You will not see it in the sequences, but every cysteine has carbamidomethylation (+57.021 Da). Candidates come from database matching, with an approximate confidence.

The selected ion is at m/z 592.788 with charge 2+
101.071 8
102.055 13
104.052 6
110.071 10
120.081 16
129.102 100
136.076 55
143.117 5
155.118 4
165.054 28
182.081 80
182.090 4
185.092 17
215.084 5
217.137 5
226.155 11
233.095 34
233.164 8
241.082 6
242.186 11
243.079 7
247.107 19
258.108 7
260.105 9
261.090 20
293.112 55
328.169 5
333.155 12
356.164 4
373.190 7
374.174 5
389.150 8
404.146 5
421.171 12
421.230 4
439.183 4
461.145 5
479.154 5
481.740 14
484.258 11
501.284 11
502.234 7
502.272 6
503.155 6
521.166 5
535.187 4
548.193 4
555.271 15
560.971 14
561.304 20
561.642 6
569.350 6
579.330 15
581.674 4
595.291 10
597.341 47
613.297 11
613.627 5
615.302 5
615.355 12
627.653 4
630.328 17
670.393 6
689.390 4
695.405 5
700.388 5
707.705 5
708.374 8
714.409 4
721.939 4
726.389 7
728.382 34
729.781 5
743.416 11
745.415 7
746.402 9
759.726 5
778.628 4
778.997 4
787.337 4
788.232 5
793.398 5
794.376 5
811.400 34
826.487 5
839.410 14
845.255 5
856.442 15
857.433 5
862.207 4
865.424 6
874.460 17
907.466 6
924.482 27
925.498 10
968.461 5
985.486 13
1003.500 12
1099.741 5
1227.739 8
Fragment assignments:
- y1 +Y, 182.081
- y3 +QE, 439.183
- y6 +KIM, 811.400
- y7 +I, 924.482
- b2 +EM, 261.090
- b3 +I, 374.174
- b4 +K, 502.272
- b5 +I, 615.355
- b6 +M, 746.402
- b7 +Q, 874.460
- b8 +E, 1003.500
- y2-H2O, 293.112
- y3-H2O, 421.171
- y6-H2O, 793.398
- y6-NH3, 794.376
- y7-NH3, 907.466
- b2-H2O, 243.079
- b3-H2O, 356.164
- b4-H2O, 484.258
- b5-H2O, 597.341
- b6-H2O, 728.382
- b7-H2O, 856.442
- b7-NH3, 857.433
- b8-H2O, 985.486
- a1, 102.055
- a2, 233.095
- int(IK), 242.186
- int(QE), 258.108
- int(MQ), 260.105
- int(IMQ), 373.190
- int(MQE), 389.150
- int(KIMQ), 501.284
- int(IMQE), 502.234
- imm(Q), 101.071
- imm(M), 104.052
- imm(Y), 136.076
Likeliest peptide: EMIKIMQEY
Assignment confidence: almost certain, 99%
Competing matches: none
Modifications: none
Chemical formula: C52H85N11O16S2
Calculated monoisotopic mass: 1183.5617 Da
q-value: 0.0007
Source protein: Transmembrane protein 94 (TMEM94, Q12767)
Protein positions: 985-993
Order taken from the database: E1-M2

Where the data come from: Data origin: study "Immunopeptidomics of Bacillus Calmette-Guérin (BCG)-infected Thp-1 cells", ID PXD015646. The study looks for mycobacterial peptides presented by HLA molecules on THP-1 macrophages infected with BCG, to find new tuberculosis vaccine antigens. HLA class I (W6/32) peptides were eluted from infected cells under several conditions (live or heat-killed BCG, with or without IFN-gamma plus anti-IL10, harvested at 1 or 7 days). Each sample was split into two HPLC fraction pools. Sample conditions: organism: Homo sapiens infected with Mycobacterium bovis BCG; strain: THP-1; material: macrophage-like cells (PMA-differentiated); treatment: infection with BCG-GFP; extract: HLA class I-bound peptides (W6/32 immunoprecipitation); fraction: pooled even HPLC fractions. The samples were not digested with a protease. Instrument used: Orbitrap Fusion Lumos.